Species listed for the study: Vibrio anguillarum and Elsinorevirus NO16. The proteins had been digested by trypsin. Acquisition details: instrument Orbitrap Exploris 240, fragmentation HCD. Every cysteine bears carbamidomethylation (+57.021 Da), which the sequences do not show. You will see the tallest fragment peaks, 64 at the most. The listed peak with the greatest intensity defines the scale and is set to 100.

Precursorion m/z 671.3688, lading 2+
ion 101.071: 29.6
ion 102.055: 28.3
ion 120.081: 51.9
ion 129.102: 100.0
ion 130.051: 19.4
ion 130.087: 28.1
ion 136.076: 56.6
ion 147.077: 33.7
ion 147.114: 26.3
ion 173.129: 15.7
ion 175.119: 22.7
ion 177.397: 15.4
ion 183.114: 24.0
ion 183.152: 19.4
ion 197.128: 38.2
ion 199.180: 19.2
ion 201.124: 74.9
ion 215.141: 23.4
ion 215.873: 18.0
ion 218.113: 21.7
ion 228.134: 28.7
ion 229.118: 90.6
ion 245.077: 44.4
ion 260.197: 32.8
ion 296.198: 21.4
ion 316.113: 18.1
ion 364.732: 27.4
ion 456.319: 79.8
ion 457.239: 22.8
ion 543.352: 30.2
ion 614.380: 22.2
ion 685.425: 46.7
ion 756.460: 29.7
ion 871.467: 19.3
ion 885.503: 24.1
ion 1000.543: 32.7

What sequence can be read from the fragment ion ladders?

Neutral mass 1340.723 Da (precursor m/z 671.3688, 2+).

y series from the C-terminal end, starting value H2O + H+ (19.018):
y1 147.114: +128.096 = K
y2 260.197: +113.083 = L/I
y4 456.319: +196.122 = a gap that could be P + V
y5 543.352: +87.033 = S
y6 614.380: +71.028 = A
y7 685.425: +71.045 = A
y8 756.460: +71.035 = A
y9 885.503: +129.043 = E
y10 1000.543: +115.040 = D
Last y -> MH+ (whole peptide): 341.19 = a gap, left open

These steps get as far as [gap 341.19]DEAAAS[gap 196.122]LK, leaving the gaps open. Leu and Ile weigh the same, so both are written L.

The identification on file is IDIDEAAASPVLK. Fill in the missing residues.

341.19 Da is IDI, whose residues add up to 341.195.
196.122 Da is PV, whose residues add up to 196.121.
Its calculated mass is 1340.719 Da, and the precursor gives 1340.723.

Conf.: near certain
Peaks accounted for: 129.102 = y1-H2O+, 229.118 = b2+, 456.319 = y4+, 201.124 = a2+, 685.425 = y7+, 245.077 = int(DE), 197.128 = int(PV), 260.197 = y2+, 1000.543 = y10+, 543.352 = y5+, 756.460 = y8+, 102.055 = immonium E, 130.087 = y1-NH3+, 147.114 = y1+, 885.503 = y9+, 614.380 = y6+, 316.113 = int(DEA)